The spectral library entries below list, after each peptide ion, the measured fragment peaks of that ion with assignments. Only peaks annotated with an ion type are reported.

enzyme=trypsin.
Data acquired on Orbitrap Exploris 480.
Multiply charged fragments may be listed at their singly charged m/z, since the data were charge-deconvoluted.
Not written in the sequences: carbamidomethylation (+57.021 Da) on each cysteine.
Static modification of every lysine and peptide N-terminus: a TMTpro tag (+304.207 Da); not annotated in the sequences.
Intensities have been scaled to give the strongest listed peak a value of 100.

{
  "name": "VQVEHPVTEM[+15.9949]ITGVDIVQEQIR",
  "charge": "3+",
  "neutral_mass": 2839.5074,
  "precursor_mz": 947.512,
  "productMz": [110.07, 404.28, 497.78, 498.29, 532.34, 631.41, 673.36, 760.45, 772.43, 869.51, 885.51, 897.51, 1000.54, 1065.63, 1093.63, 1156.63, 1176.67, 1257.68, 1406.76, 1683.89],
  "rel": [59, 16, 9, 10, 23, 17, 6, 98, 20, 7, 17, 100, 21, 26, 34, 37, 23, 84, 19, 28],
  "label": ["imm(H)", "b_1", "b_6 2+", "b_6 2+ iso1", "b_2", "b_3", "y_5", "b_4", "y_6", "a_5", "y_7", "b_5", "y_8", "a_7", "b_7", "y_10", "b_8-H2O", "y_11", "b_10-CH4SO", "y_15-CH4SO"]
}
How sure: 99%